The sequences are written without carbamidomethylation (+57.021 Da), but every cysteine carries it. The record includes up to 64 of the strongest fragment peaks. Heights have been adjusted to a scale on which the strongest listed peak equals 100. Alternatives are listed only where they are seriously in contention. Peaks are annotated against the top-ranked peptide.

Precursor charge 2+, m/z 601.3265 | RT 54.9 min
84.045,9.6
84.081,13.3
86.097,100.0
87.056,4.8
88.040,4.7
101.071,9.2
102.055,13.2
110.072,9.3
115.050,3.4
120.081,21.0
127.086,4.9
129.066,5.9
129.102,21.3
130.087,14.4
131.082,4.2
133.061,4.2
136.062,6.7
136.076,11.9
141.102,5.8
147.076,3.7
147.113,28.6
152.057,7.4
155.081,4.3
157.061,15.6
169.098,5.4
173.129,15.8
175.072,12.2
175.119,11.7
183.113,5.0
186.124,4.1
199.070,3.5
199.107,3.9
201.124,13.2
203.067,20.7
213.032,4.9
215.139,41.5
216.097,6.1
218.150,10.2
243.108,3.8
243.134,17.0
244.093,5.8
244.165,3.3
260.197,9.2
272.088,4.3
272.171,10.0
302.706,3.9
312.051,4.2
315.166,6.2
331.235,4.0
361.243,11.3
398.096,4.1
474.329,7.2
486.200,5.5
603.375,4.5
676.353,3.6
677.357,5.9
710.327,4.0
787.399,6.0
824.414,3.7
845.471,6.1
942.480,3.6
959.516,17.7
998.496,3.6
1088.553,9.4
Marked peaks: imm(L/I) 86.10; a2 215.14; y1 147.11; y1-H2O 129.10; y8 959.52; b2 243.13; y1-NH3 130.09; imm(K-NH3) 84.08; imm(E) 102.06; y3 361.24; imm(E-H2O) 84.05; y9 1088.55; y2 260.20; imm(Q) 101.07; y4 474.33; int(EN-CO) 216.10; y7 845.47; int(EN) 244.09; imm(N) 87.06; y5 603.38; int(NQ) 243.11; y8-NH3 942.48
Peptide call: IENNQELTLK
P(correct): 0.99
Also possible: none close
Mods: none
Formula: C51H88N14O19
Calculated monoisotopic mass: 1200.6350 Da
Precursor mass error: +2.9 ppm

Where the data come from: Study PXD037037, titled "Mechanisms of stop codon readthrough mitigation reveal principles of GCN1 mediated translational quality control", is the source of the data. Organisms in this study: Caenorhabditis elegans and Homo sapiens. For digestion, trypsin was used. Peptides were fragmented with HCD and the spectra were recorded on Q Exactive HF.